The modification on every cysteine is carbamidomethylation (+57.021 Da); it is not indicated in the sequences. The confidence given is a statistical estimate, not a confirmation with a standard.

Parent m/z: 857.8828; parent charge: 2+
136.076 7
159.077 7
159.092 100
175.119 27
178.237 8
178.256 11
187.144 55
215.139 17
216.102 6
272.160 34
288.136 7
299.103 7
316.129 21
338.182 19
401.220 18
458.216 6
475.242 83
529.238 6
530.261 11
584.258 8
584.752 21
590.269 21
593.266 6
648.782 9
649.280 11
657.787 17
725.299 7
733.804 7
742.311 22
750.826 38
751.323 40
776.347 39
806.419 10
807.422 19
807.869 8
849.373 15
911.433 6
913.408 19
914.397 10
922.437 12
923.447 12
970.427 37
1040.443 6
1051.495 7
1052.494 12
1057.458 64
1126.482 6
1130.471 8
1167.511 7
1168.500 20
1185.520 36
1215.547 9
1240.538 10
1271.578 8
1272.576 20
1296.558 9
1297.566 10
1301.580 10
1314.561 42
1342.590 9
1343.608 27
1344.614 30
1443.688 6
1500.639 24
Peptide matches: {"TLWEQSGHWDHYR": "90%"}
Modified residues: none
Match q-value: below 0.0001
Neutral mass: 1713.751 Da
Order not shown by the fragments: T1-L2
Identified fragments: 175.119 y1; 338.182 y2; 475.242 y3; 590.269 y4; 776.347 y5; 913.408 y6; 970.427 y7; 1057.458 y8; 529.238 y8^2; 1185.520 y9; 593.266 y9^2; 1314.561 y10; 657.787 y10^2; 1500.639 y11; 750.826 y11^2; 215.139 b2; 401.220 b3; 530.261 b4; 1240.538 b10; 458.216 y3-NH3; 1040.443 y8-NH3; 1167.511 y9-H2O; 1168.500 y9-NH3; 584.258 y9-H2O^2; 584.752 y9-NH3^2; 1296.558 y10-H2O; 648.782 y10-H2O^2; 742.311 y11-NH3^2; 187.144 a2; 849.373 p-NH3^2; 288.136 WE-CO internal; 316.129 WE internal; 136.076 imm Y; 159.092 imm W; 649.280 y10-H2O^2+i; 751.323 y11^2+i; 1297.566 y10-H2O+i

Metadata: The sample material stems from Moorella thermoacetica ATCC 39073. The sample: strain: ATCC 39073. The peptides come from proteins digested with trypsin. The fragmentation method was HCD, and the measurements were made on Orbitrap Fusion Lumos.